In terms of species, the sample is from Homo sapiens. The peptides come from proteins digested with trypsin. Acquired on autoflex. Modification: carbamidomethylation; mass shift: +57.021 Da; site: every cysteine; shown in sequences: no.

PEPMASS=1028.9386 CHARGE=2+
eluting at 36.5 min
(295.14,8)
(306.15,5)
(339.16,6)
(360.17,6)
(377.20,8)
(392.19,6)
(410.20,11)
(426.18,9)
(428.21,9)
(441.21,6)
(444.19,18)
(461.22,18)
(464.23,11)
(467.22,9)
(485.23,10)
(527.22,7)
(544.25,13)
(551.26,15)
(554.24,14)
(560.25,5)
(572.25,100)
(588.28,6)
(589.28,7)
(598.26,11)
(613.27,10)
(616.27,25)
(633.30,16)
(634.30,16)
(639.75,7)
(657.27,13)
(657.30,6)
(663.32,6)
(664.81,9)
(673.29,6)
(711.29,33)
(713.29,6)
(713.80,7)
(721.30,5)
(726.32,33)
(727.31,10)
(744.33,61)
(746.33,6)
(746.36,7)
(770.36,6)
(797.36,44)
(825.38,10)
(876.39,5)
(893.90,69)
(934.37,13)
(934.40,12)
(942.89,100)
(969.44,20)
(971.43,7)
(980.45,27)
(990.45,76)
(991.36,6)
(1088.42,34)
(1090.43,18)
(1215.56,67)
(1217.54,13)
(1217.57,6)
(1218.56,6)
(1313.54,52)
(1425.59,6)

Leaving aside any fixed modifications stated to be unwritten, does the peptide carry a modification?
Yes, the peptide is modified: phosphorylation on S12.

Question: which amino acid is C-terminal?
Arginine (R).

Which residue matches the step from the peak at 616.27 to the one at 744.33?
Gap 128.06: glutamine (Q), residue mass 128.06.

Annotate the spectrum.
572.25  internal PSAGMQ
942.89  y17^2
990.45  y9-H3PO4
893.90  y17-H3PO4^2
1215.56  y11-H3PO4
744.33  b8
1313.54  y11
1088.42  y9
726.32  b8-H2O
711.29  y6
616.27  b7
969.44  b10
551.26  y5
657.27  y11^2
934.37  y17-NH3^2
410.20  b5-H2O
598.26  b7-H2O
464.23  y4
727.31  b8-NH3
485.23  b6
428.21  b5
467.22  b6-H2O
377.20  y3
360.17  y3-NH3
991.36  y8
588.28  a7
339.16  b4-H2O
721.30  y12^2

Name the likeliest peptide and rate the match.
{"TAPSAGMQPQPS(+79.97)LCSSAMR": "secure"}

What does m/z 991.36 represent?
That peak, m/z 991.36, is y8: the last 8 residues (SLCSSAMR), charge 1+.